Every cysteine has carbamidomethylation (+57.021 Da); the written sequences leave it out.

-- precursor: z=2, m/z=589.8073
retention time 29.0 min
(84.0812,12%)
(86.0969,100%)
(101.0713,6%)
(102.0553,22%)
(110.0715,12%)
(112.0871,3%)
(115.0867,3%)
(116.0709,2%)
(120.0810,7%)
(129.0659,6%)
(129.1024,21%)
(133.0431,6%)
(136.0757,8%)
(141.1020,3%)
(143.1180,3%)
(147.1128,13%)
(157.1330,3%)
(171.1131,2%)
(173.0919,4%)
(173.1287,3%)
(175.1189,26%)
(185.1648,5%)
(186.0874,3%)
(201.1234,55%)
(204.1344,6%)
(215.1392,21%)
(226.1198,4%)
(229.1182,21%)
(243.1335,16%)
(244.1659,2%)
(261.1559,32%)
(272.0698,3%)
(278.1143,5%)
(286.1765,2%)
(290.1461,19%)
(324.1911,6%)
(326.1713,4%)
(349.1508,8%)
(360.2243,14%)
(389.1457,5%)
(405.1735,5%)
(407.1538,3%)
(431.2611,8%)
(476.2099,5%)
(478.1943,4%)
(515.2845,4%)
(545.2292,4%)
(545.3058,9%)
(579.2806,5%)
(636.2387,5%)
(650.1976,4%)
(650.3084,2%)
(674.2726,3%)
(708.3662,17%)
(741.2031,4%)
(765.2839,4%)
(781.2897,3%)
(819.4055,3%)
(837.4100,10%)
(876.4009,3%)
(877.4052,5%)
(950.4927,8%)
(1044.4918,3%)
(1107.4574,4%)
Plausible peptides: {"EVLEYNAVGGK": "almost certain"}
Chemical formula: C52H83N13O18 | Matched intensity: 70% | Bonds covered: 9 of 10 | Source protein: Farnesyl pyrophosphate synthase (FDPS, A0A8C0PL88) | Position in protein: 114-124 | Species: Canis lupus | Precursor neutral mass: 1177.600 Da
Peak labels:
* 147.1128 = y1
* 204.1344 = y2
* 261.1559 = y3
* 360.2243 = y4
* 431.2611 = y5
* 545.3058 = y6
* 708.3662 = y7
* 837.4100 = y8
* 950.4927 = y9
* 229.1182 = b2
* 129.1024 = y1-H2O
* 819.4055 = y8-H2O
* 324.1911 = b3-H2O
* 102.0553 = a1
* 201.1234 = a2
* 143.1180 = internal-AV-CO
* 171.1131 = internal-AV
* 186.0874 = internal-NA
* 215.1392 = internal-LE-CO
* 243.1335 = internal-LE
* 278.1143 = internal-YN
* 349.1508 = internal-YNA
* 389.1457 = internal-EYN-H2O
* 407.1538 = internal-EYN
* 478.1943 = internal-EYNA
* 84.0812 = Imm-K-NH3
* 86.0969 = Imm-L/I
* 136.0757 = Imm-Y

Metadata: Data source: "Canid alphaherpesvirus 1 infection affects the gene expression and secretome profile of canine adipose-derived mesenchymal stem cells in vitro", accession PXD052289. The material is from Canis lupus familiaris. Recorded for this sample: material: secretome (conditioned medium) of adipose-derived mesenchymal stem cells; medium: DMEM low glucose. The digesting enzyme was trypsin. Acquisition was done on Q Exactive Plus.